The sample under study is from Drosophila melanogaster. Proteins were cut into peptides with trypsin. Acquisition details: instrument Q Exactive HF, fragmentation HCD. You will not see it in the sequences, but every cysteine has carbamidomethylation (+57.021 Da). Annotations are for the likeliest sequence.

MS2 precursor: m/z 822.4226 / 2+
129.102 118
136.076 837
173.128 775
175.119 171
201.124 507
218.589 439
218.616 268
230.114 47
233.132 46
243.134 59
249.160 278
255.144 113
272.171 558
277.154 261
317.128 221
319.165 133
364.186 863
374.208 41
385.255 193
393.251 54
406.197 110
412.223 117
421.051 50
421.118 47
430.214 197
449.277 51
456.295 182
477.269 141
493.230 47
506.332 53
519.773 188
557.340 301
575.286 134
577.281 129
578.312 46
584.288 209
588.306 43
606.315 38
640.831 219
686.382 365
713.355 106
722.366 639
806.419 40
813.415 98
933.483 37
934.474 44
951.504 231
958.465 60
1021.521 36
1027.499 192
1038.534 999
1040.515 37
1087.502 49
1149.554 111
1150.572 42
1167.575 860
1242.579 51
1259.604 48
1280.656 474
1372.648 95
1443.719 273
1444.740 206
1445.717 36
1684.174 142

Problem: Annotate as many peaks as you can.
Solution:
- Y immonium, 136.076
- a2, 173.128
- y1, 175.119
- b2, 201.124
- internal LE, 243.134
- internal IY-CO, 249.160
- y2-NH3, 255.144
- y2, 272.171
- internal IY, 277.154
- b3, 364.186
- y3, 385.255
- internal YLE, 406.197
- y7^2+, 412.223
- a4, 449.277
- y4, 456.295
- b4, 477.269
- internal YLES, 493.230
- y9^2+, 519.773
- y5, 557.340
- y10-H2O^2+, 575.286
- y10^2+, 584.288
- b5-H2O, 588.306
- b5, 606.315
- y11^2+, 640.831
- y6, 686.382
- y12-H2O^2+, 713.355
- y12^2+, 722.366
- y7-NH3, 806.419
- precursor-H2O^2+, 813.415
- y8-H2O, 933.483
- y8-NH3, 934.474
- y8, 951.504
- b8, 958.465
- y9, 1038.534
- b9, 1087.502
- y10-H2O, 1149.554
- y10, 1167.575
- b11-NH3, 1242.579
- b11, 1259.604
- y11, 1280.656
- y12, 1443.719

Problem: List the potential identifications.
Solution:
  SIYLESQHETALPR (confidence 99%)

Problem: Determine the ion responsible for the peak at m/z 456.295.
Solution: Ion: y4. m/z: 456.295. Corresponds to the last 4 residues (ALPR), charge 1+.

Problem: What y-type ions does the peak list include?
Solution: y1, y2, y3, y4, y5, y6, y7, y8, y9, y10, y11 and y12.

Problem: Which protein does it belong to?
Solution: Titin (sls, Q9I7U4), residues 1654 to 1667.